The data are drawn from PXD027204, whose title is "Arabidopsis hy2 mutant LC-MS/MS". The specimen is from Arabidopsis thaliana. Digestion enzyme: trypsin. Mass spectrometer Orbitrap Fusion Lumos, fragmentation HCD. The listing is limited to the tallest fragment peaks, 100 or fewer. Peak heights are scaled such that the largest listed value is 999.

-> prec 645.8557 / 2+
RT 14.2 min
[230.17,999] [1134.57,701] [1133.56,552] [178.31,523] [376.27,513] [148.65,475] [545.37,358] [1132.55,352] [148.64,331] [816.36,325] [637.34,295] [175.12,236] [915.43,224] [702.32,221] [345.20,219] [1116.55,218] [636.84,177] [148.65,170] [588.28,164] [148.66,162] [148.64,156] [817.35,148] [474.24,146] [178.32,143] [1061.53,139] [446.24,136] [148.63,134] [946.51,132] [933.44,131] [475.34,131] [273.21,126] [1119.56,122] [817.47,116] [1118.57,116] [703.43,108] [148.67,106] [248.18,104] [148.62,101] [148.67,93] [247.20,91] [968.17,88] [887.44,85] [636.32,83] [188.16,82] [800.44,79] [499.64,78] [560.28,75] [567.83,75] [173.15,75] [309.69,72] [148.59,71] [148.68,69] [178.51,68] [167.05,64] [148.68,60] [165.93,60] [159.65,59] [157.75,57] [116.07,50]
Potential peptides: {"[TMT6plex]-DENNNVK[TMT6plex]": "99%"}
Elemental formula: C48[13C]8H93N13[15N]2O19; Monoisotopic mass: 1289.6981 Da; Precursor error: -1.0 ppm; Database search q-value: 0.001; Measured neutral mass: 1289.697 Da
Matched peaks: 230.17 (tag ion), 345.20 (b1), 376.27 (y1), 446.24 (a2), 474.24 (b2), 475.34 (y2), 560.28 (a3), 588.28 (b3), 636.84 (precursor-H2O(2+)), 637.34 (precursor-NH3(2+)), 702.32 (b4), 703.43 (y4), 800.44 (y5-NH3), 816.36 (b5), 817.47 (y5), 887.44 (a6), 915.43 (b6), 946.51 (y6)